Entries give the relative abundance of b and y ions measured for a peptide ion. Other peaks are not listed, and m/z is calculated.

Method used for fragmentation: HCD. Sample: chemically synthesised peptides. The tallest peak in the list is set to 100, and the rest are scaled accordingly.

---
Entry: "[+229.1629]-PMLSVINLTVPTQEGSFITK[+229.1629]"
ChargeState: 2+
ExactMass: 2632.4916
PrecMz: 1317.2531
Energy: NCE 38
mz_array: [376.276,458.263,477.323,571.348,590.407,658.380,737.476,757.448,824.508,870.532,881.529,984.575,1010.572,1097.659,1138.631,1198.707,1239.678,1297.775,1336.731,1435.799,1536.847,1763.974,1877.058]
intensity_array: [48.0,60.0,60.0,57.0,25.0,100.0,17.0,83.0,10.0,62.0,33.0,58.0,14.0,33.0,8.0,29.0,3.0,8.0,68.0,7.0,7.0,2.0,2.0]
ann: ["y1","b2","y2","b3","y3","b4","y4","b5","y5","b6","y6","b7","y7","b8","y8","b9","y9","b10","y10","y11","y12","y14","y15"]

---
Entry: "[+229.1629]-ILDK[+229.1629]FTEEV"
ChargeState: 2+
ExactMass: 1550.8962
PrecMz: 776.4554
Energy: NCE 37
mz_array: [118.086,343.254,456.338,464.815,538.349,571.365,588.873,653.395,717.916,928.623,981.545,1096.572,1209.656,1305.782]
intensity_array: [3.0,60.0,28.0,24.0,30.0,100.0,31.0,68.0,63.0,3.0,46.0,16.0,30.0,2.0]
ann: ["y1","b1","b2","b4++","b5++","b3","b6++","b7++","b8++","b4","y6","y7","y8","b7"]

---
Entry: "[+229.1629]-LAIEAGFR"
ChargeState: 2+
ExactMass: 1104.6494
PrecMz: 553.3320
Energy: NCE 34
mz_array: [175.119,322.187,343.254,379.209,414.291,450.246,527.375,579.289,656.418,692.373,727.455,763.410,784.477,931.545]
intensity_array: [56.0,3.0,52.0,6.0,41.0,100.0,35.0,13.0,94.0,19.0,27.0,67.0,65.0,20.0]
ann: ["y1","y2","b1","y3","b2","y4","b3","y5","b4","y6","b5","y7","b6","b7"]

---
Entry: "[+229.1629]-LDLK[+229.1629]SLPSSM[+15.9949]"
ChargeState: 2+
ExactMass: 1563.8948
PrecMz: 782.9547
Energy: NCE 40
mz_array: [166.053,253.085,340.117,343.254,437.170,458.281,508.331,564.873,571.365,613.400,656.916,700.432,928.623,1015.655,1128.739]
intensity_array: [12.0,20.0,3.0,25.0,17.0,86.0,100.0,100.0,21.0,14.0,20.0,8.0,15.0,20.0,7.0]
ann: ["y1","y2","y3","b1","y4","b2","b5++","b6++","b3","b7++","b8++","b9++","b4","b5","b6"]

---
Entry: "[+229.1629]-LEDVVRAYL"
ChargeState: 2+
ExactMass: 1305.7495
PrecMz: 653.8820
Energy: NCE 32
mz_array: [132.102,295.165,343.254,366.202,471.285,472.297,506.803,522.303,587.324,588.335,621.372,686.392,720.440,785.461,835.467,964.510]
intensity_array: [3.0,18.0,26.0,2.0,58.0,25.0,15.0,5.0,100.0,61.0,5.0,39.0,69.0,15.0,11.0,17.0]
ann: ["y1","y2","b1","y3","b6++","b2","b7++","y4","b3","b8++","y5","b4","y6","b5","y7","y8"]